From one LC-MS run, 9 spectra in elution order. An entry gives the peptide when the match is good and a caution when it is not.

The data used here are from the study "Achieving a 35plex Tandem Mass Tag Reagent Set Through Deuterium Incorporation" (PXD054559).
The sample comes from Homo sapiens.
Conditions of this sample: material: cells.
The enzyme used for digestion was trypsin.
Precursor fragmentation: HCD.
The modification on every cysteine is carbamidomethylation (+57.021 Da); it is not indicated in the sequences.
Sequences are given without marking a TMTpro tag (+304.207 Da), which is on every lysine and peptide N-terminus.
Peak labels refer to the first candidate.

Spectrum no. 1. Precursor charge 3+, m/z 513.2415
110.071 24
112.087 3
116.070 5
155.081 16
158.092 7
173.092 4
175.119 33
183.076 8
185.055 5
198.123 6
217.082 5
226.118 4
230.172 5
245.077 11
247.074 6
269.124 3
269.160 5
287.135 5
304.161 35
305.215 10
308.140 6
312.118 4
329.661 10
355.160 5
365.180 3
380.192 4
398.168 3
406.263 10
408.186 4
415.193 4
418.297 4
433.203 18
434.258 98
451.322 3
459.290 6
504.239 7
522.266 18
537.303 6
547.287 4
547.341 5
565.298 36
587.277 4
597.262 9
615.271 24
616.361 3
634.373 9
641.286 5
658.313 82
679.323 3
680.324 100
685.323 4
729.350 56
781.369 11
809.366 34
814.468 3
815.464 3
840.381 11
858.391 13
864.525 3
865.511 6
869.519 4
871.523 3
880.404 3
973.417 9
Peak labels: 175.119 y1; 304.161 y2; 433.203 y3; 504.239 y4; 587.277 y5; 658.313 y6; 329.661 y6 2+; 729.350 y7; 365.180 y7 2+; 858.391 y8; 973.417 y9; 434.258 b1; 565.298 b2; 680.324 b3; 809.366 b4; 880.404 b5; 158.092 y1-NH3; 287.135 y2-NH3; 415.193 y3-H2O; 641.286 y6-NH3; 840.381 y8-H2O; 547.287 b2-H2O; 406.263 a1; 537.303 a2; 781.369 a4; 155.081 int. AT(-h2o); 217.082 int. DE-CO; 226.118 int. AAT(-h2o); 245.077 int. DE; 247.074 int. MD; 355.160 int. EAAT(-h2o); 112.087 R-NH3 immonium; 305.215 cleaved tag
Leading candidate: EMDEAAT(-h2o)AEER (90%)
Error: -1.6 ppm
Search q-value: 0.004

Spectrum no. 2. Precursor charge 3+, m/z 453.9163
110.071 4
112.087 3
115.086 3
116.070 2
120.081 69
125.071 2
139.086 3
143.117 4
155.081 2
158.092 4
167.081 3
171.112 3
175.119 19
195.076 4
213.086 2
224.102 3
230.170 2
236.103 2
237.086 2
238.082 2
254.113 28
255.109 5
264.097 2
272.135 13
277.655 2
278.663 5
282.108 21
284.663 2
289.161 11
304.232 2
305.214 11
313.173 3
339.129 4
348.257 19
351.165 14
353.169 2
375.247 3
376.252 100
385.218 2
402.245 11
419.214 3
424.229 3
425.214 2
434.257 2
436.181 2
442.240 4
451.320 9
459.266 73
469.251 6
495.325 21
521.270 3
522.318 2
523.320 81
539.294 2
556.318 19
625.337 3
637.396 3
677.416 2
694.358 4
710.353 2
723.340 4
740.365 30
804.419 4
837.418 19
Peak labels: 175.119 y1; 289.161 y2; 402.245 y3; 459.266 y4; 556.318 y5; 278.663 y5 2+; 625.337 y6; 313.173 y6 2+; 740.365 y7; 837.418 y8; 419.214 y8 2+; 376.252 b1; 523.320 b2; 804.419 b5; 158.092 y1-NH3; 272.135 y2-NH3; 385.218 y3-NH3; 442.240 y4-NH3; 539.294 y5-NH3; 723.340 y7-NH3; 348.257 a1; 495.325 a2; 139.086 int. S(-h2o)P-CO; 143.117 int. GL-CO; 155.081 int. PG; 167.081 int. S(-h2o)P; 171.112 int. GL; 213.086 int. PD; 224.102 int. S(-h2o)PG; 264.097 int. PDS(-h2o)-H2O; 282.108 int. PDS(-h2o); 339.129 int. DS(-h2o)PG; 436.181 int. PDS(-h2o)PG; 112.087 R-NH3 immonium; 120.081 F immonium; 305.214 cleaved tag
Leading candidate: AFPDS(-h2o)PGLNR (80%); else AFPD(-h2o)SPGLNR (10%)
The peaks do not settle the modification site.

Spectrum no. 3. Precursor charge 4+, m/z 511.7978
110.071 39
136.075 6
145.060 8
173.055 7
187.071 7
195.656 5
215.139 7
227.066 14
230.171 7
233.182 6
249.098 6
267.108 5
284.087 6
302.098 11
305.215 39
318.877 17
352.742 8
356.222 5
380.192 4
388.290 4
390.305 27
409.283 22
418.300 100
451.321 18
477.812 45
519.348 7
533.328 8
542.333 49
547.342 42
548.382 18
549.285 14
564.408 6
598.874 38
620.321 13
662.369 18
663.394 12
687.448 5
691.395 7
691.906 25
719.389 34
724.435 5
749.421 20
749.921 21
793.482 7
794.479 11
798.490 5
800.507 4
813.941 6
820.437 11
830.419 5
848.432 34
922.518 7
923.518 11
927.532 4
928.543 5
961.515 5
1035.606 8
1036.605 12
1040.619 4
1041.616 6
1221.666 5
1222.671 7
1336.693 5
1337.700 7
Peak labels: 451.321 y1; 352.742 y3 2+; 409.283 y4 2+; 477.812 y5 2+; 318.877 y5 3+; 542.333 y6 2+; 598.874 y7 2+; 663.394 y8 2+; 691.906 y9 2+; 749.421 y10 2+; 813.941 y11 2+; 418.300 b1; 547.342 b2; 662.369 b3; 719.389 b4; 848.432 b5; 961.515 b6; 687.448 y3-NH3; 533.328 y6-H2O 2+; 830.419 b5-H2O; 390.305 a1; 519.348 a2; 691.395 a4; 820.437 a5; 145.060 int. N(deam)G-CO; 173.055 int. N(deam)G; 187.071 int. GE; 249.098 int. EH-H2O; 267.108 int. EH; 284.087 int. EN(deam)G-H2O; 302.098 int. EN(deam)G; 380.192 int. LEH; 110.071 H immonium; 305.215 cleaved tag; 749.921 y10 2+ M+1
Leading candidate: LEN(deam)GELEHIRPK (99%)
Error: +0.5 ppm
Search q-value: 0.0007

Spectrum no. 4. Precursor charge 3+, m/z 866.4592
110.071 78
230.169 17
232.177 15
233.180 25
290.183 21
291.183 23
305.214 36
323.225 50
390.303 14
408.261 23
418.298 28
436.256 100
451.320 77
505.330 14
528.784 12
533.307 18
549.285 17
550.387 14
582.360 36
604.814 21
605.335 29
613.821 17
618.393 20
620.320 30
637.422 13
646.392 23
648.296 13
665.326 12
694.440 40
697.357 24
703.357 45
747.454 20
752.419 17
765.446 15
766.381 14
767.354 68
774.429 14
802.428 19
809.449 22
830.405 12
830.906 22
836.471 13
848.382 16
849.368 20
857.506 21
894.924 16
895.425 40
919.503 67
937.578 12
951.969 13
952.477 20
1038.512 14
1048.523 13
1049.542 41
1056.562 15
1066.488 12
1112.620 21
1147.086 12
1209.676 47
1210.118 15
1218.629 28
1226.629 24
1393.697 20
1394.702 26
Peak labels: 451.320 y1; 582.360 y2; 937.578 y5; 836.471 b4; 1038.512 b6; 1393.697 b9; 697.357 b9 2+; 830.405 b11 2+; 894.924 b12 2+; 110.071 H immonium; 305.214 cleaved tag; 830.906 b11 2+ M+1; 895.425 b12 2+ M+1; 1394.702 b9 M+1
Leading candidate: RPYDSDNLQHEELLMK as its M+1 isotope (60%); else RPYDSDNLQ(deam)HEELLMK (5%)
The 1 Da shift has two readings: isotope or deamidation.

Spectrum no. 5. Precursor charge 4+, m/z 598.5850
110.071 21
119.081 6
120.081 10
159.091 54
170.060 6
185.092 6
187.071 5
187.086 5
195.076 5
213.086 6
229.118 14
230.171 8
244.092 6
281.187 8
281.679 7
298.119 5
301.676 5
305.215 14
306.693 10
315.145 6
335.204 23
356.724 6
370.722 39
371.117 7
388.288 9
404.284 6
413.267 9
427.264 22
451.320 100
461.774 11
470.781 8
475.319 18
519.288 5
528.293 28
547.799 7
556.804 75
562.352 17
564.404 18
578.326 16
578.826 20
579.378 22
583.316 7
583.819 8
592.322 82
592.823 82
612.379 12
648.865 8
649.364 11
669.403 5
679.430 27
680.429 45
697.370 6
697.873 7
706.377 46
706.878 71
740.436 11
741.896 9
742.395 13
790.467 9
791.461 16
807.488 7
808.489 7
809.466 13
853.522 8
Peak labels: 451.320 y1; 579.378 y2; 680.429 y3; 809.466 y4; 547.799 y7 2+; 404.284 b1; 475.319 b2; 612.379 b3; 306.693 b3 2+; 669.403 b4; 335.204 b4 2+; 740.436 b5; 370.722 b5 2+; 853.522 b6; 427.264 b6 2+; 470.781 b7 2+; 528.293 b8 2+; 556.804 b9 2+; 592.322 b10 2+; 648.865 b11 2+; 706.377 b12 2+; 741.896 b13 2+; 562.352 y2-NH3; 281.679 y2-NH3 2+; 791.461 y4-H2O; 461.774 b7-H2O 2+; 519.288 b8-H2O 2+; 583.316 b10-H2O 2+; 697.370 b12-H2O 2+; 187.071 int. DA; 229.118 int. ID; 244.092 int. DGA; 110.071 H immonium; 305.215 cleaved tag; 583.819 b10-H2O 2+ M+1; 592.823 b10 2+ M+1; 649.364 b11 2+ M+1; 697.873 b12-H2O 2+ M+1; 706.878 b12 2+ M+1; 742.395 b13 2+ M+1
Leading candidate: VAHGALSDGAIDAVETQK as its M+1 isotope (99%)
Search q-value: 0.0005

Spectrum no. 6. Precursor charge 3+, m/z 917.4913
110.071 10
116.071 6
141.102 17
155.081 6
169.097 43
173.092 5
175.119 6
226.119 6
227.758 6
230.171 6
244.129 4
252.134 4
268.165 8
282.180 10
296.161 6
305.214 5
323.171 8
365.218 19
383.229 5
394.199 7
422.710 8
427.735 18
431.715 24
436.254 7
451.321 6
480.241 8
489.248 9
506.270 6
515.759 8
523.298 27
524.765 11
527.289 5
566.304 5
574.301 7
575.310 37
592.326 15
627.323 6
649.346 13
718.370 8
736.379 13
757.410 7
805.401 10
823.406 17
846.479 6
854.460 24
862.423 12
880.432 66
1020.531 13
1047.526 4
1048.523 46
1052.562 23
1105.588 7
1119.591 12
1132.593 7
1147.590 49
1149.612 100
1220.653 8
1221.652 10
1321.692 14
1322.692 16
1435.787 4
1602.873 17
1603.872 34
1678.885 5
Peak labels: 175.119 y1; 523.298 y5; 757.410 y7; 854.460 y8; 427.735 y8 2+; 1052.562 y10; 1149.612 y11; 575.310 y11 2+; 1220.653 y12; 1321.692 y13; 1602.873 y16; 592.326 b3; 649.346 b4; 736.379 b5; 823.406 b6; 880.432 b7; 1048.523 b9; 1147.590 b10; 506.270 y5-NH3; 1132.593 y11-NH3; 566.304 y11-H2O 2+; 718.370 b5-H2O; 805.401 b6-H2O; 862.423 b7-H2O; 1020.531 a9; 1119.591 a10; 141.102 int. PA-CO; 155.081 int. GP; 169.097 int. PA; 173.092 int. TA; 226.119 int. GPA; 252.134 int. PPG; 268.165 int. PAV; 282.180 int. PAI; 296.161 int. PPT; 365.218 int. PAVP; 383.229 int. PAIT; 436.254 int. PAVPA; 627.323 int. PPTPPH; 110.071 H immonium; 305.214 cleaved tag; 1221.652 y12 M+1; 1322.692 y13 M+1; 1603.872 y16 M+1
Leading candidate: GTEGSSGPAVPAITAPPTPPHPPGPR as its M+1 isotope (99%)
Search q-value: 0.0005

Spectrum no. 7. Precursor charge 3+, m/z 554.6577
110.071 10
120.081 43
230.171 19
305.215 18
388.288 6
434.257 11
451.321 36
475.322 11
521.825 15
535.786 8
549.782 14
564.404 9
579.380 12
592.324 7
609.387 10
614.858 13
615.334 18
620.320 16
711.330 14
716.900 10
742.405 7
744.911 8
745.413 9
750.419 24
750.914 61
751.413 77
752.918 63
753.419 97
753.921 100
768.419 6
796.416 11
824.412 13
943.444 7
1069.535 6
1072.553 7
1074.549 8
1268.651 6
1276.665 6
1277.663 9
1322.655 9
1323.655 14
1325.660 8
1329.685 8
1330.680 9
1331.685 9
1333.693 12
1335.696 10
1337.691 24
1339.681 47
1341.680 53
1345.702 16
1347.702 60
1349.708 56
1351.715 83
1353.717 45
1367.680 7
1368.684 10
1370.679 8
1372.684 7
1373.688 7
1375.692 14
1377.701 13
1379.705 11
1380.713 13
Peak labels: no assignments
Leading candidate: not identified

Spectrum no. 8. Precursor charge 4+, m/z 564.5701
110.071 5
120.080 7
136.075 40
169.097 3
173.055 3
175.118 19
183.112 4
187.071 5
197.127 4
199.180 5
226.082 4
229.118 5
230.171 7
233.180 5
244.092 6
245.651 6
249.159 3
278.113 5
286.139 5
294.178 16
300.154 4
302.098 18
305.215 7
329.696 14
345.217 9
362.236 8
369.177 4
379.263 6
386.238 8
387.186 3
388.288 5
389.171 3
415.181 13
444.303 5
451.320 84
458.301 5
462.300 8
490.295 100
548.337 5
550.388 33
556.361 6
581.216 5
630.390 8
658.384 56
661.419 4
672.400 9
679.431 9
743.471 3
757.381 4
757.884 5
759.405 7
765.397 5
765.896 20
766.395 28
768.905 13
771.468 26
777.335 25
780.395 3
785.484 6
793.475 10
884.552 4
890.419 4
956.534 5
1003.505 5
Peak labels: 451.320 y1; 550.388 y2; 679.431 y3; 793.475 y4; 956.534 y5; 362.236 b1; 490.295 b2; 658.384 b4; 771.468 b5; 884.552 b6; 661.419 y3-H2O; 462.300 a2; 630.390 a4; 743.471 a5; 169.097 int. PA; 173.055 int. DG; 187.071 int. GE; 226.082 int. NE-H2O; 229.118 int. ID; 244.092 int. NE; 278.113 int. YN; 286.139 int. IDG; 300.154 int. GEL; 302.098 int. DGE; 415.181 int. IDGE; 136.075 Y immonium; 305.215 cleaved tag
Leading candidate: GQPAIIDGELYNEVK as its M+1 isotope (99%)
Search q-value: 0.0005

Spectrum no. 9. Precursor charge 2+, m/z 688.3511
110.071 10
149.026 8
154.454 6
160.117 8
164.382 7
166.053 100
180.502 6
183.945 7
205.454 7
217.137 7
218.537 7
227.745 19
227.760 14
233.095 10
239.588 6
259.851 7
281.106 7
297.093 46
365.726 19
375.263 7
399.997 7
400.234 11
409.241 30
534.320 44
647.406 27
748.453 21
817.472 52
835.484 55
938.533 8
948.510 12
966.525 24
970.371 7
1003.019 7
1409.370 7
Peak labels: 166.053 y1; 297.093 y2; 534.320 b2; 647.406 b3; 748.453 b4; 835.484 b5; 966.525 b6; 233.095 y2-CH4SO; 817.472 b5-H2O; 948.510 b6-H2O; 938.533 a6
Leading candidate: TQLTSMLMM(ox) (98%)
Error: -0.4 ppm
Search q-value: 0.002